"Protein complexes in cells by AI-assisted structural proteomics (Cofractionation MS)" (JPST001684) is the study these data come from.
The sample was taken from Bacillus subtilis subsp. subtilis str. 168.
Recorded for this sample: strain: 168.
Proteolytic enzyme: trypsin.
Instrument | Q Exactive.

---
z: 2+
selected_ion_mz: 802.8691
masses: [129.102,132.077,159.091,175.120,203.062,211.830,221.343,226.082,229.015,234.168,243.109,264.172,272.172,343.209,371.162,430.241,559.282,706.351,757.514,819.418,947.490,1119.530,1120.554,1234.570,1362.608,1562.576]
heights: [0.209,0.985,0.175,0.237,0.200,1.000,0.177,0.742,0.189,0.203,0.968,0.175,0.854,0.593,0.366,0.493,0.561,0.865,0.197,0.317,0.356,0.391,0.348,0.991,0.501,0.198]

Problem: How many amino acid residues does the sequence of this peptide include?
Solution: 14 residues long.

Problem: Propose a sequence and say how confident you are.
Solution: NQQDGDQIFESAPR
Match confidence: very high

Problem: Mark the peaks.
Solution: 175.120 [y1]; 226.082 [b2-NH3]; 243.109 [b2]; 272.172 [y2]; 343.209 [y3]; 371.162 [b3]; 430.241 [y4]; 559.282 [y5]; 706.351 [y6]; 947.490 [y8]; 1119.530 [y10]; 1234.570 [y11]; 1362.608 [y12]

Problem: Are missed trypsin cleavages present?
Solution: Zero.

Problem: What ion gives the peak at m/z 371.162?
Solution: Ion: b3. m/z: 371.162. Corresponds to the first 3 residues (NQQ), charge 1+.

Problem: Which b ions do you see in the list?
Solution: b2 and b3.

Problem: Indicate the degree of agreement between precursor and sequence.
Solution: Compared with the calculated m/z (802.8686), the error amounts to +0.6 ppm.